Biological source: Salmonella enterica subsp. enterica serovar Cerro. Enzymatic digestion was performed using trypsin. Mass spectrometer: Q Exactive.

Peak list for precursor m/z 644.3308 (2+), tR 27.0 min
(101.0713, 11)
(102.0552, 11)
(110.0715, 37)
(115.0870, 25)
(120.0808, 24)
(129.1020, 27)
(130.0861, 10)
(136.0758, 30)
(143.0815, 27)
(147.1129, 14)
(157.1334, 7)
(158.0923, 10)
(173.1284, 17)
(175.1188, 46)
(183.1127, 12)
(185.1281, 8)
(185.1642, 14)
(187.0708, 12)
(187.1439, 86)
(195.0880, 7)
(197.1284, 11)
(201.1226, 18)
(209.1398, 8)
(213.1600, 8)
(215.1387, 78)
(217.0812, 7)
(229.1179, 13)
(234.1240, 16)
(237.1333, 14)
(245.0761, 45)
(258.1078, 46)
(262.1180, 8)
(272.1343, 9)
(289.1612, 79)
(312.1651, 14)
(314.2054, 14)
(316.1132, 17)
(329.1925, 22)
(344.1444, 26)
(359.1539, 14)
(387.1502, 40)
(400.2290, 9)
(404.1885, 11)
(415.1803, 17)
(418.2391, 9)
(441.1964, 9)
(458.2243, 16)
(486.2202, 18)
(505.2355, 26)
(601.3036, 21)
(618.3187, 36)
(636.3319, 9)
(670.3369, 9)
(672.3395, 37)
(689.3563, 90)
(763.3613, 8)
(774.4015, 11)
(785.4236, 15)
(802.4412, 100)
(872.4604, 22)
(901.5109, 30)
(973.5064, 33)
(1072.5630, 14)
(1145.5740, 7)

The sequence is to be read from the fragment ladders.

In neutral form, the 2+ precursor at m/z 644.3308 has a mass of 1286.647 Da.

y ladder, read from the C-terminal end, beginning with water plus a proton (19.018):
y1 175.1188: +156.1010 = R
y2 289.1612: +114.0424 = N
y3 404.1885: +115.0273 = D
y4 505.2355: +101.0470 = T
y5 618.3187: +113.0832 = L/I
y6 689.3563: +71.0376 = A
y7 802.4412: +113.0849 = L/I
y8 901.5109: +99.0697 = V
y10 1145.5740: +244.0631 = possibly D + E
From: last y ion; to: whole peptide (MH+); difference: 142.08 = possibly A + A

b-ion ladder, read starting at the N-terminus, from a single proton (1.007):
b2 143.0815: +142.0742 = possibly A + A
b3 258.1078: +115.0263 = D
b4 387.1502: +129.0424 = E
b5 486.2202: +99.0700 = V
b7 670.3369: +184.1167 = possibly A + L/I

Partial sequence: [142.0742]DEVLALTDNR. Mass does not tell L from I, so L stands for either.

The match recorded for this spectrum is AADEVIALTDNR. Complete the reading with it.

142.0742 Da is AA, whose residues add up to 142.074.
The whole peptide comes to 1286.647 Da, against 1286.647 measured.

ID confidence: 0.99
Peak assignments: E immonium 102.0552; a2 115.0870; b2 143.0815; internal IA-CO 157.1334; y1-NH3 158.0923; y1 175.1188; internal IA 185.1281; internal VI-CO 185.1642; internal AD 187.0708; internal LT-CO 187.1439; internal LT-H2O 197.1284; internal EV-CO 201.1226; internal VI 213.1600; internal LT 215.1387; internal TD 217.0812; internal EV 229.1179; internal DE 245.0761; b3 258.1078; y2-NH3 272.1343; y2 289.1612; internal ADE 316.1132; internal DEV 344.1444; a4 359.1539; b4 387.1502; y3 404.1885; internal ADEV 415.1803; a5 458.2243; b5 486.2202; y4 505.2355; y5 618.3187; b7 670.3369; y6 689.3563; y7 802.4412; y8 901.5109; y10 1145.5740